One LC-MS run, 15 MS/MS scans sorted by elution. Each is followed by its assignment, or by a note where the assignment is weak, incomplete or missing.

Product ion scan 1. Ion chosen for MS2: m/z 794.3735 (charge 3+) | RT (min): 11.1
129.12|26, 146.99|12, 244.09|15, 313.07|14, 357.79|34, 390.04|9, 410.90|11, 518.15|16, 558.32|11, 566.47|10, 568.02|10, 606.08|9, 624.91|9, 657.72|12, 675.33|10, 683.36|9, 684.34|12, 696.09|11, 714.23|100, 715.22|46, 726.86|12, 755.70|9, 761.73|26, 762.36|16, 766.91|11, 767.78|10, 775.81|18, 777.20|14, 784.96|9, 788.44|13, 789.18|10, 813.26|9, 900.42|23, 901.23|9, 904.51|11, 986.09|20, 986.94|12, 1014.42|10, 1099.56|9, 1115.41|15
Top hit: KDS[+79.9663]PGPGNSTSSATNSVPVKNEK - moderate, 80%
Precursor neutral mass: 2380.099 Da
Assigned peaks:
- y1, 146.99
- y3, 390.04
- y4, 518.15
- y6, 714.23
- y6(2+), 357.79
- y7, 813.26
- y8, 900.42
- y9, 1014.42
- y10, 1115.41
- y10(2+), 558.32
- y20(2+), 986.09
- y20(3+), 657.72
- b2, 244.09
- b3, 410.90
- b14(2+), 684.34
- b16(2+), 784.96
- b3-H3PO4, 313.07
- b14-H2O(2+), 675.33
- b16-H2O(2+), 775.81
- precursor-H3PO4(3+), 761.73
- precursor-H2O(3+), 788.44
- y6 iso1, 715.22
- y8 iso1, 901.23

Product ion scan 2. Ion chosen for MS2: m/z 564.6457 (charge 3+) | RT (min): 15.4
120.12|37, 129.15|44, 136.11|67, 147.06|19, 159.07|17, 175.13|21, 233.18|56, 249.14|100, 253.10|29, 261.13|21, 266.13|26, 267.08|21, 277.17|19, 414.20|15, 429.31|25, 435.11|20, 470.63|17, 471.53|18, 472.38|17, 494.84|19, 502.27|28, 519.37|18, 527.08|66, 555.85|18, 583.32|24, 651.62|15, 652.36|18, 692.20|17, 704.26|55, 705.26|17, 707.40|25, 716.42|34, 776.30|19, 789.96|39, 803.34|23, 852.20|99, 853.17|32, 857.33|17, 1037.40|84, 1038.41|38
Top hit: IFEHKPHVSN[+0.9840]IITR - strong, 95%
Error: -0.1 ppm | Cleavages seen: 10 of 13 | Precursor neutral mass: 1690.915 Da
Assigned peaks:
- y1, 175.13
- y4, 502.27
- y6, 704.26
- y7, 803.34
- y8(2+), 470.63
- y9, 1037.40
- y9(2+), 519.37
- y10(2+), 583.32
- y11(2+), 651.62
- y12(2+), 716.42
- y13(2+), 789.96
- b2, 261.13
- b8(2+), 494.84
- y12-H2O(2+), 707.40
- a2, 233.18
- y11(3+) or b11(3+), 435.11
- b4 or y13(3+), 527.08
- immonium F, 120.12
- y6 iso1, 705.26
- y9 iso1, 1038.41

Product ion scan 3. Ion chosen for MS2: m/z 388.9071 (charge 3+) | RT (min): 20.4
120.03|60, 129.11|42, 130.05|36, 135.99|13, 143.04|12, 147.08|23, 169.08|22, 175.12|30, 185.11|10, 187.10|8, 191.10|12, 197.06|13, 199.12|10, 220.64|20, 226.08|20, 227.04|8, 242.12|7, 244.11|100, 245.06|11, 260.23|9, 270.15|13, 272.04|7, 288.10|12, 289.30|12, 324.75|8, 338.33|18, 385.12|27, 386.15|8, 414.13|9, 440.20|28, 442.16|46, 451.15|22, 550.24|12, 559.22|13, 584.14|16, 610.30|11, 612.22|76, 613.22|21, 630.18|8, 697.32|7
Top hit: RIN[+0.9840]GLGLPVPK - very strong, 98%
Error: -2.7 ppm | Cleavages seen: 8 of 10 | From protein: DnaJ protein homolog 1 (DnaJ-1, Q24133) | Precursor neutral mass: 1163.699 Da
Assigned peaks:
- y1, 147.08
- y2, 244.11
- y4, 440.20
- y4(2+), 220.64
- y6, 610.30
- b2, 270.15
- b3, 385.12
- b4, 442.16
- b6, 612.22
- y2-H2O, 226.08
- a2, 242.12
- a4, 414.13
- a7, 697.32
- a1 or y1-H2O, 129.11
- b3 iso1, 386.15
- b6 iso1, 613.22

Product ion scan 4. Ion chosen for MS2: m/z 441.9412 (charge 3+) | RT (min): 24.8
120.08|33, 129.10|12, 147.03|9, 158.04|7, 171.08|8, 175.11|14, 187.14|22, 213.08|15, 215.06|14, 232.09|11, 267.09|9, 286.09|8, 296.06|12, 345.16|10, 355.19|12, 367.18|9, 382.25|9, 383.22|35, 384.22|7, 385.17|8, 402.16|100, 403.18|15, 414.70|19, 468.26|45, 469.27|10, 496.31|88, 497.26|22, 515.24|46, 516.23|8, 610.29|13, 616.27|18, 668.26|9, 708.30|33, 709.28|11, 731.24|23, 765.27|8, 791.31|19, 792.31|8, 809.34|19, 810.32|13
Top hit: RLLLPN[+0.9840]TLGLGR - very strong, 98%
Error: -1.2 ppm | Cleavages seen: 9 of 11 | From protein: Heat shock protein 27 (Hsp27, P02518) | Precursor neutral mass: 1322.802 Da
Assigned peaks:
- y1, 175.11
- y2, 232.09
- y3, 345.16
- y4, 402.16
- y5, 515.24
- y6, 616.27
- y7, 731.24
- y8(2+), 414.70
- b3, 383.22
- b4, 496.31
- b6, 708.30
- b7, 809.34
- y1-NH3, 158.04
- y2-NH3, 215.06
- y4-NH3, 385.17
- a1, 129.10
- a4, 468.26
- a3 or b6(2+), 355.19
- y4 iso1, 403.18
- y5 iso1, 516.23
- b6 iso1, 709.28
- b7 iso1, 810.32

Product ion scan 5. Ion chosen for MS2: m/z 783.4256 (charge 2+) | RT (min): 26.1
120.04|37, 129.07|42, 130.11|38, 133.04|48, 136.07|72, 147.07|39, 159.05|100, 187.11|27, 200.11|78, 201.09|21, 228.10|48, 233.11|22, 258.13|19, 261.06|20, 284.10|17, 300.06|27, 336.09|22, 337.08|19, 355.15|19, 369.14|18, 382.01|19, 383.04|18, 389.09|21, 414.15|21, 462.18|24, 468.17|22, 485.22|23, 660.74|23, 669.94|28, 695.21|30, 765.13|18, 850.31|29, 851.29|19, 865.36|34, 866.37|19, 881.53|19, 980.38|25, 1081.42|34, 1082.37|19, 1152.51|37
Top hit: NIWATN[+0.9840]GIGAVLAHK - strong, 95%
Error: +0.3 ppm | Cleavages seen: 9 of 14 | From protein: Ctr9, isoform A (Ctr9, Q7K0X3) | Precursor neutral mass: 1564.837 Da
Assigned peaks:
- y1, 147.07
- y2, 284.10
- y3, 355.15
- y7, 695.21
- y9, 865.36
- y10, 980.38
- y11, 1081.42
- y12, 1152.51
- y13(2+), 669.94
- b2, 228.10
- b3, 414.15
- b4, 485.22
- y1-H2O, 129.07
- a2, 200.11
- y4 or b4-NH3, 468.17
- immonium W, 159.05
- y9 iso1, 866.37
- y11 iso1, 1082.37

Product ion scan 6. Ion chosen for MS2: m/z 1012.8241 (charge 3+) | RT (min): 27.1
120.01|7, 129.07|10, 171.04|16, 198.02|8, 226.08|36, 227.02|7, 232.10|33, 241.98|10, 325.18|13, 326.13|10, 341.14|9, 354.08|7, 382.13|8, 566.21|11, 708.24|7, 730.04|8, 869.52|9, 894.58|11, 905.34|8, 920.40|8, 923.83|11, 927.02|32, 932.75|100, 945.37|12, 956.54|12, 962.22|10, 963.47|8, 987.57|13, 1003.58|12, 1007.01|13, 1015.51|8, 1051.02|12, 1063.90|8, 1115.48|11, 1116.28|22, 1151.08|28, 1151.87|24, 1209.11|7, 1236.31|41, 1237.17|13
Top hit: LGAPQVGLAEQYAFNDRDEISTNISN[+0.9840]GR - moderate, 80%
Precursor neutral mass: 3035.450 Da
Assigned peaks:
- y2, 232.10
- y7(2+), 382.13
- y9, 962.22
- y16(2+), 905.34
- y18(2+), 1051.02
- y19(2+), 1115.48
- y20(2+), 1151.08
- y22(2+), 1236.31
- y25(3+), 932.75
- b2, 171.04
- b3, 241.98
- b6, 566.21
- y9-NH3, 945.37
- a8, 708.24
- precursor-H2O(3+), 1007.01
- immonium F, 120.01

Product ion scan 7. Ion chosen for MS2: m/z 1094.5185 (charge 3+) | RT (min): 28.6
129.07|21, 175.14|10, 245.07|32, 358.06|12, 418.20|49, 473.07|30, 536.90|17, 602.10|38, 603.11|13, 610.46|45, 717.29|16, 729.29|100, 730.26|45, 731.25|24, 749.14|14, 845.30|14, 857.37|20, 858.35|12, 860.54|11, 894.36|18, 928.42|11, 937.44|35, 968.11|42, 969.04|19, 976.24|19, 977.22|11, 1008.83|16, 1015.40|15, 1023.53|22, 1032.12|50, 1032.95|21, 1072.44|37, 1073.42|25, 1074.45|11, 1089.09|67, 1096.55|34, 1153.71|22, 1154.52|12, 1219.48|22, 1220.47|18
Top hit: C[+39.9949]DVDEFNLDKQGGTSSLNVFGSAKPVDTAAR - moderate, 70%
Precursor neutral mass: 3280.534 Da
Assigned peaks:
- y1, 175.14
- y4, 418.20
- y7, 729.29
- y8, 857.37
- y9, 928.42
- y10, 1015.40
- y11, 1072.44
- y11(2+), 536.90
- y14(2+), 717.29
- y17(2+), 860.54
- y20(2+), 968.11
- y23(2+), 1153.71
- y26(3+), 894.36
- y27(3+), 937.44
- b3, 358.06
- b4, 473.07
- b5, 602.10
- b6, 749.14
- b8, 976.24
- y12(2+) or b10(2+), 610.46
- y25(3+) or b7-H2O, 845.30
- y21(2+) or b19(2+), 1032.12
- y22(2+) or b20-H2O(2+), 1096.55
- y12 or b10, 1219.48
- b5 iso1, 603.11
- y7 iso1, 730.26
- y8 iso1, 858.35
- b8 iso1, 977.22
- y11 iso1, 1073.42

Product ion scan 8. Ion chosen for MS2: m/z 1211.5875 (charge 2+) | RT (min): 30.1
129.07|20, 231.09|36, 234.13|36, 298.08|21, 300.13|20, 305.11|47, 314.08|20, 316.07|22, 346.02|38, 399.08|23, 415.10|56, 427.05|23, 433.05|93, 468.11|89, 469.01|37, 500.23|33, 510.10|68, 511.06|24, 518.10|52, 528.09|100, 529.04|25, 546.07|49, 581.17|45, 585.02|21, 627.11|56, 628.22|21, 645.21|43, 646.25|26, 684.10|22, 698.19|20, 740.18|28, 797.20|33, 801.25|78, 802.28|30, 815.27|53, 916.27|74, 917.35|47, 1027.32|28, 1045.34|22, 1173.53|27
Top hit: TEDSIVLGIGTYEQN[+0.9840]GYIYASK - strong, 95%
Error: +0.7 ppm | Cleavages seen: 13 of 21 | From protein: Csl4 (Csl4, Q9VKJ4) | Precursor neutral mass: 2421.160 Da
Assigned peaks:
- y2, 234.13
- y3, 305.11
- y4, 468.11
- y5, 581.17
- y7, 801.25
- y8, 916.27
- y10, 1173.53
- b2, 231.09
- b3, 346.02
- b4, 433.05
- b5, 546.07
- b6, 645.21
- b8, 815.27
- y1-H2O, 129.07
- y9-NH3, 1027.32
- b4-H2O, 415.10
- b5-H2O, 528.09
- b6-H2O, 627.11
- b7-H2O, 740.18
- b8-H2O, 797.20
- a5, 518.10
- y4 iso1, 469.01
- b5-H2O iso1, 529.04
- b6-H2O iso1, 628.22
- y7 iso1, 802.28
- y8 iso1, 917.35

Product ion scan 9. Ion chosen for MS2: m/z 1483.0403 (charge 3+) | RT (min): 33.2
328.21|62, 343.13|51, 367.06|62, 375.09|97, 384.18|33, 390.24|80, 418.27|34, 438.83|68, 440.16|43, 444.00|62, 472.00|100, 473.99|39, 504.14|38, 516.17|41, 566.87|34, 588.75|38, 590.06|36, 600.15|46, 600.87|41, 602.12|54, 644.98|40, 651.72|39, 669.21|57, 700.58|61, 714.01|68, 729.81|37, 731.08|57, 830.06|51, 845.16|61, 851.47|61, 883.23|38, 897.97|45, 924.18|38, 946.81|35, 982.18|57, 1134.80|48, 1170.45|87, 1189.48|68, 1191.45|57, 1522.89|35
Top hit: LTRWFGSVFGGGASQTSSVESVSAPSTPVNSSTSAAAC[+57.0215]QTRSAR - very weak, 25% / MQDNLEMIGGSLNLYQDQQAALKEQLSQEMVNSSYVSQR via the M+1 peak - very weak, 15%
The fragments do not clearly separate these candidates.
Precursor neutral mass: 4446.099 Da
Assigned peaks under the best match:
- a3, 343.13
- y11(2+) or y5, 590.06

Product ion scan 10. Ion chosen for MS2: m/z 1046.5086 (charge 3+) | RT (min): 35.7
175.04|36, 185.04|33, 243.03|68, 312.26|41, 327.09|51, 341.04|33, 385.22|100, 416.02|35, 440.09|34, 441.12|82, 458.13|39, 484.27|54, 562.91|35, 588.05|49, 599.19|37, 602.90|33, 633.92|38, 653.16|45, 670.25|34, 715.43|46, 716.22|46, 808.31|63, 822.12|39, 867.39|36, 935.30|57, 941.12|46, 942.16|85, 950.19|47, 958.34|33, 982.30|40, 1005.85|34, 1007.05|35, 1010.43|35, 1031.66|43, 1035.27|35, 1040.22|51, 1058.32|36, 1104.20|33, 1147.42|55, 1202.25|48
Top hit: QSLEFETYEQFC[+57.0215]LWQIVQAHDVPLR via the M+1 peak - weak, 45% / QSLEFETYEQFC[+57.0215]LWQ[+0.9840]IVQAHDVPLR - very weak, 20% / QSLEFETYEQ[+0.9840]FC[+57.0215]LWQIVQAHDVPLR - very weak, 10%
Precursor neutral mass: 3136.504 Da (M+1 peak)
Assigned peaks under the best match:
- y1, 175.04
- y3, 385.22
- y4, 484.27
- y5, 599.19
- y8, 935.30
- y16(2+), 1005.85
- y19(2+), 1202.25
- b4, 458.13
- b4-H2O, 440.09
- b6-H2O, 716.22
- precursor-H2O(3+), 1040.22

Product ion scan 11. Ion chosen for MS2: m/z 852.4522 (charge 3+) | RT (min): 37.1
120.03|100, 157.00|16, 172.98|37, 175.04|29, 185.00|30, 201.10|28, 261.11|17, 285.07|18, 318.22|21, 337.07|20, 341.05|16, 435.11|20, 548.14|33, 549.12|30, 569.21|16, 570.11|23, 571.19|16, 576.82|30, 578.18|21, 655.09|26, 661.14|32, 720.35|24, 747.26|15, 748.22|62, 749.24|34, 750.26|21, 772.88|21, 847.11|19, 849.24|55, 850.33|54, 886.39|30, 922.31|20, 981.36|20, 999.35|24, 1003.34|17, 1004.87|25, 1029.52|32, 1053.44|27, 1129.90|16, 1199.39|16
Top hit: SPN[+0.9840]GGQIPAVTFSVTVLDSLTVHSK - weak, 55%
Precursor neutral mass: 2554.335 Da
Assigned peaks:
- y8, 886.39
- y9, 999.35
- y11, 1199.39
- b2, 185.00
- b7, 655.09
- b10, 922.31
- y9-H2O, 981.36
- b12-H2O(2+), 576.82
- b15-H2O(2+), 720.35
- a2, 157.00
- immonium F, 120.03

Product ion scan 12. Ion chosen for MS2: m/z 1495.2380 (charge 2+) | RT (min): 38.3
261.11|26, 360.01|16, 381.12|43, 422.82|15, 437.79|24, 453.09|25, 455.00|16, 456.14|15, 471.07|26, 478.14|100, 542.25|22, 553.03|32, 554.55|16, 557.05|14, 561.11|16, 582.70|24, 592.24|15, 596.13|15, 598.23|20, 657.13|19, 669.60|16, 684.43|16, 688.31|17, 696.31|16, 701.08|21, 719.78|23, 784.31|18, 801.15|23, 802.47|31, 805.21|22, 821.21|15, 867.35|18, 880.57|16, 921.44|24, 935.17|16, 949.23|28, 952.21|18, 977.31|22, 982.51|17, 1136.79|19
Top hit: LPIEDPYLEDDGGFLGPLAC[+57.0215]QPIPFSK via the M+1 peak - weak, 60%
Precursor neutral mass: 2988.461 Da (M+1 peak)
Assigned peaks:
- y3, 381.12
- y4, 478.14
- y6, 688.31
- b4, 453.09

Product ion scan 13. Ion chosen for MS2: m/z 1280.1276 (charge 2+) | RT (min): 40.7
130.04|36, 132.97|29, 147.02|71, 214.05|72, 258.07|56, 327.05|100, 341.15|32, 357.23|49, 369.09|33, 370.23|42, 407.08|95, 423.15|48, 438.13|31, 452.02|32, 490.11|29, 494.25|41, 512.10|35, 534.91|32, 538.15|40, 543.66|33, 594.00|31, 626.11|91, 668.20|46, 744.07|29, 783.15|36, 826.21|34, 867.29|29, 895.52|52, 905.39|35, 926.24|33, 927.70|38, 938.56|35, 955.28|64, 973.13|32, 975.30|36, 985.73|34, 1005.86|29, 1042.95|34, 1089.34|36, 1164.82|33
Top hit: NVLYC[+57.0215]QPDSDLTDGIFLALFEK via the M+1 peak - weak, 55%
Precursor neutral mass: 2558.241 Da (M+1 peak)
Assigned peaks:
- y1, 147.02
- y3, 423.15
- y7, 867.29
- b2, 214.05
- b3, 327.05
- b4, 490.11

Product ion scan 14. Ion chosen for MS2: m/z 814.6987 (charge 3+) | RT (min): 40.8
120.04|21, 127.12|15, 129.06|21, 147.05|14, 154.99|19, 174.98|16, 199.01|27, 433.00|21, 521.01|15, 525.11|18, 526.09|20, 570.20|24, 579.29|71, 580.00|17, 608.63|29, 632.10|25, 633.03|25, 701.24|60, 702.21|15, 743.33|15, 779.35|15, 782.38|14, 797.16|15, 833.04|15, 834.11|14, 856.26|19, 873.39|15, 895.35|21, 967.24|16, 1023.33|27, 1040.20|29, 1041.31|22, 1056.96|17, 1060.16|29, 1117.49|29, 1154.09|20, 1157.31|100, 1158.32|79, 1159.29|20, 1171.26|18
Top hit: MGPFSQFMNMIPGFSQDFMTK via the M+1 peak - strong, 90%
Cleavages seen: 8 of 20 | From protein: Signal recognition particle 54 kDa protein (Srp54k, Q8T3P8) | Precursor neutral mass: 2441.074 Da (M+1 peak)
Assigned peaks:
- y1, 147.05
- y4, 526.09
- y7, 856.26
- y9, 1060.16
- y10, 1157.31
- y10(2+), 579.29
- y12(2+), 701.24
- b4, 433.00
- b9, 1040.20
- b10, 1171.26
- y10-H2O(2+), 570.20
- immonium F, 120.04
- b9 iso1, 1041.31
- y10 iso1, 1158.32

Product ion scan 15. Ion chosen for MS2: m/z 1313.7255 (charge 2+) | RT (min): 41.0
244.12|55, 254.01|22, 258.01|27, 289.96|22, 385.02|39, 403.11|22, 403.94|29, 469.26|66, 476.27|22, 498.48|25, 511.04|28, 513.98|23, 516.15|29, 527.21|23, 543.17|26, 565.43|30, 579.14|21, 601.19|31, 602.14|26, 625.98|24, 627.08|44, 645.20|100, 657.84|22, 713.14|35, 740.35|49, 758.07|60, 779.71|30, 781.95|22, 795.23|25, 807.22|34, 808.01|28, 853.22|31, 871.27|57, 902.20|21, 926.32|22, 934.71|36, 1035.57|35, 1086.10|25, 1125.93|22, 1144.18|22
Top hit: C[+57.0215]PTSIPLWILSANLEERKGVLTK via the M+1 peak - very weak, 30% / ITGMLLEIPTPQLLSVISSDETLR - very weak, 5%
The fragments do not clearly separate these candidates.
Precursor neutral mass: 2625.436 Da (M+1 peak)
Assigned peaks under the best match:
- y6, 645.20
- y14(2+), 779.71
- b2, 258.01

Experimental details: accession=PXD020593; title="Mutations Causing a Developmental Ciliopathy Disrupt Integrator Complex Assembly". Organisms in this study: Drosophila melanogaster and Homo sapiens. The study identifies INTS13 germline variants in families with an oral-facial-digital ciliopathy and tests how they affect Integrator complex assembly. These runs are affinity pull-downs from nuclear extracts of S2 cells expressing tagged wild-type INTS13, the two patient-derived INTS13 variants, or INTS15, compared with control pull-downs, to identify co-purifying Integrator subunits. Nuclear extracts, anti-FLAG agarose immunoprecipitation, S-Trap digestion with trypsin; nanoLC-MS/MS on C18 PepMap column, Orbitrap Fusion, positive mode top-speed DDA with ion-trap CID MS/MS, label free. Proteins were cut into peptides with trypsin. Instrument of acquisition: Orbitrap Fusion. Fragment m/z values are accurate only to about 0.5.